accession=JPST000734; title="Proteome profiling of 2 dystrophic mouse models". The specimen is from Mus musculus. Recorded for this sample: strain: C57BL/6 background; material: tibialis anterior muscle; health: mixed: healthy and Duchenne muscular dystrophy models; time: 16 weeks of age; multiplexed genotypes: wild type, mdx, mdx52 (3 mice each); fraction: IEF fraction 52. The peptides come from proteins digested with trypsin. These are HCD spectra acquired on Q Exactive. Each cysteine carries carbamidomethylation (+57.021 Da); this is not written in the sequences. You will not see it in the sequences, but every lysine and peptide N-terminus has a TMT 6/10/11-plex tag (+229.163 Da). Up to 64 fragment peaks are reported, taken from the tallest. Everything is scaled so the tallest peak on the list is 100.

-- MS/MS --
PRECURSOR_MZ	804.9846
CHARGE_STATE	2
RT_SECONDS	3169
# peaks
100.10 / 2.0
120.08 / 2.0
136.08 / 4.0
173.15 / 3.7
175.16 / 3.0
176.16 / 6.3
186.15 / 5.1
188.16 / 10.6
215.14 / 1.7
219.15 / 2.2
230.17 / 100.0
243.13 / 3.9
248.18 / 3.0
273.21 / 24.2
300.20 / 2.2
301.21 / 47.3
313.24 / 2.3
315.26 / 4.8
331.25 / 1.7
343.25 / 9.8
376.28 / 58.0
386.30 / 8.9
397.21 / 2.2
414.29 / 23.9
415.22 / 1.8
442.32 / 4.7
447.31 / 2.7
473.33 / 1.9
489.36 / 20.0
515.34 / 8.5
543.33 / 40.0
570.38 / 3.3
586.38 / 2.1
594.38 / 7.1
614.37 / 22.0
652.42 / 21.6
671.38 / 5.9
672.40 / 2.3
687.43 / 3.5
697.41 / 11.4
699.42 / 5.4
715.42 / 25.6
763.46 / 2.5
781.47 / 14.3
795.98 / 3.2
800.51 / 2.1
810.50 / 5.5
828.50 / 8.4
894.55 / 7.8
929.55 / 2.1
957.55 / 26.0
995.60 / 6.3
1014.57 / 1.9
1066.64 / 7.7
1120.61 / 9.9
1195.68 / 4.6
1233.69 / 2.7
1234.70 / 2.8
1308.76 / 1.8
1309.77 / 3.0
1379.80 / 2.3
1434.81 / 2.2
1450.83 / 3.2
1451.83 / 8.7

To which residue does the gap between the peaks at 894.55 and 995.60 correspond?
The step is 101.05; threonine (T) has residue mass 101.05 and matches it.

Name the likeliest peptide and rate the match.
ALEATIEYIK (prob. 99%)

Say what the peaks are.
y1 376.28 | y2 489.36 | y3 652.42 | y4 781.47 | y5 894.55 | y6 995.60 | y7 1066.64 | y8 1195.68 | y9 1308.76 | b1 301.21 | b2 414.29 | b3 543.33 | b4 614.37 | b5 715.42 | b6 828.50 | b7 957.55 | b8 1120.61 | b9 1233.69 | y4-18 763.46 | b5-18 697.41 | b6-18 810.50 | a1 273.21 | a2 386.30 | a3 515.34 | a4 586.38 | a5 687.43 | a6 800.51 | a7 929.55 | precursor-18^2+ 795.98 | TI internal 215.14 | LE internal 243.13 | LEAT internal 415.22 | Imm-Y 136.08 | intact tag 230.17 | b9 isotope 1234.70

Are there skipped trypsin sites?
The peptide contains none.

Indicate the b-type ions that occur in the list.
b1, b2, b3, b4, b5, b6, b7, b8 and b9.